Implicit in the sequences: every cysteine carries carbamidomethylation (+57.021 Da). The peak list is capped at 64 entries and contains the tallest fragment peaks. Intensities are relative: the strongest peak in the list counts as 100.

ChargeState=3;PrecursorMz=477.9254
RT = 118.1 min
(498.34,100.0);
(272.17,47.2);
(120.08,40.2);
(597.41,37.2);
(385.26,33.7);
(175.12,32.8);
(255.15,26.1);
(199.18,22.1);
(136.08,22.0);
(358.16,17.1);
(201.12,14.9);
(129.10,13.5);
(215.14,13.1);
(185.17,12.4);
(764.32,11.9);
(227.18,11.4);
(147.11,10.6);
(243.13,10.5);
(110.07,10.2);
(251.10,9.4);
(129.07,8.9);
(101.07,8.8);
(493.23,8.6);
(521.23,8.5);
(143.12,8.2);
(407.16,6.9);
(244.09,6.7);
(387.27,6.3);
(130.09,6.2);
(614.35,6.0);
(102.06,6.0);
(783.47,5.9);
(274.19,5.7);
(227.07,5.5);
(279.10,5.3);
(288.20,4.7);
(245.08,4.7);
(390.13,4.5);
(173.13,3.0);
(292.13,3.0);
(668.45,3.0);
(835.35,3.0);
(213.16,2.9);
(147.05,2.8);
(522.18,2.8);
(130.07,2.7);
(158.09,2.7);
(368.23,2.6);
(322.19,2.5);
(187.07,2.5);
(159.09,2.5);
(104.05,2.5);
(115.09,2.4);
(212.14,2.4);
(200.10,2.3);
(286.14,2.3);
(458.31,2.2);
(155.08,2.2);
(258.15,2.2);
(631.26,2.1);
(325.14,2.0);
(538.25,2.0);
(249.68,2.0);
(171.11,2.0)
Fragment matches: 175.12 = y1 +R | 272.17 = y2 +P | 385.26 = y3 +I | 498.34 = y4 +I | 249.68 = y4^2 | 597.41 = y5 +V | 668.45 = y6 +A | 783.47 = y7 +D | 243.13 = b2 +LE | 358.16 = b3 +D | 521.23 = b4 +Y | 764.32 = b6 +QD | 835.35 = b7 +A | 158.09 = y1-NH3 | 255.15 = y2-NH3 | 368.23 = y3-NH3 | 215.14 = a2 | 493.23 = a4 | 143.12 = internal AV-CO | 171.11 = internal AV | 185.17 = internal VI-CO | 187.07 = internal DA | 199.18 = internal II-CO | 213.16 = internal VI | 227.07 = internal ED-H2O | 227.18 = internal II | 244.09 = internal QD | 245.08 = internal ED | 251.10 = internal DY-CO | 279.10 = internal DY | 286.14 = internal DAV | 292.13 = internal YQ | 407.16 = internal DYQ | 101.07 = imm. Q | 102.06 = imm. E | 136.08 = imm. Y
Candidate peptides: {"LEDYQDAVIIPR": 0.99}
Error: +9.6 ppm | Bonds covered: 10 of 11 | Observed mass: 1430.754 Da

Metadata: The sample was obtained from Homo sapiens. Proteolysis: trypsin. MS/MS fragmentation: HCD.